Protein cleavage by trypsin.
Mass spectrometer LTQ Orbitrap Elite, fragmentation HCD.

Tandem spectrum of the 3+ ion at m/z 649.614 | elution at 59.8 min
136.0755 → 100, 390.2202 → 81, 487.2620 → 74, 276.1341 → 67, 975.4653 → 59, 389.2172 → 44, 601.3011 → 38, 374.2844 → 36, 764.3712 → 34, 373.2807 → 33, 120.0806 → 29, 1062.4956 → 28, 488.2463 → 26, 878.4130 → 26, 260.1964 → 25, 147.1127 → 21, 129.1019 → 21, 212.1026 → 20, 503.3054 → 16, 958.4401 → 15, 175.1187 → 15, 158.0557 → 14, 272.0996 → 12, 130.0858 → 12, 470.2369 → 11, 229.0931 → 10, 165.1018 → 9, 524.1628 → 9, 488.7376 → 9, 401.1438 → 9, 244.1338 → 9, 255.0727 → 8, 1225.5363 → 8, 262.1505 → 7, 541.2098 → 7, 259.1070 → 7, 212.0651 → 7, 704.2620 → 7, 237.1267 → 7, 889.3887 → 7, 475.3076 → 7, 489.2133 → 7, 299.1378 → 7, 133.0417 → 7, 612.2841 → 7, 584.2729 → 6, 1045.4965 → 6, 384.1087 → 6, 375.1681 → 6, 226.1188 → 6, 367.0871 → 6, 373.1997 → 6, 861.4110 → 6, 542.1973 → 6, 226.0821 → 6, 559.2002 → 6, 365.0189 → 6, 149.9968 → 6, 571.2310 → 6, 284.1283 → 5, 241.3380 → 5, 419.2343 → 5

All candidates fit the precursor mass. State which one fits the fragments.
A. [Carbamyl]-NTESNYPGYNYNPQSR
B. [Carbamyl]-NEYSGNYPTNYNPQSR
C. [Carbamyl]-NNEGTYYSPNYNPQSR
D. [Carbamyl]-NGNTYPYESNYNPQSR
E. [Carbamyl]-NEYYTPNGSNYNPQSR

Option C, [Carbamyl]-NNEGTYYSPNYNPQSR.

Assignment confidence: very likely
Interpreted peaks:
Imm-Y 136.0755
b1 158.0557
y1 175.1187
int(PN) 212.1026
int(PQ) 226.1188
y4²⁺ 244.1338
b2-NH3 255.0727
y2 262.1505
b2 272.0996
int(PNY) 375.1681
b3-NH3 384.1087
b3 401.1438
y4-NH3 470.2369
y4 487.2620
b5-H2O 541.2098
b5 559.2002
y5-NH3 584.2729
y5 601.3011
b6-H2O 704.2620
y6 764.3712
y7 878.4130
y8-NH3 958.4401
y8 975.4653
y9 1062.4956
y10 1225.5363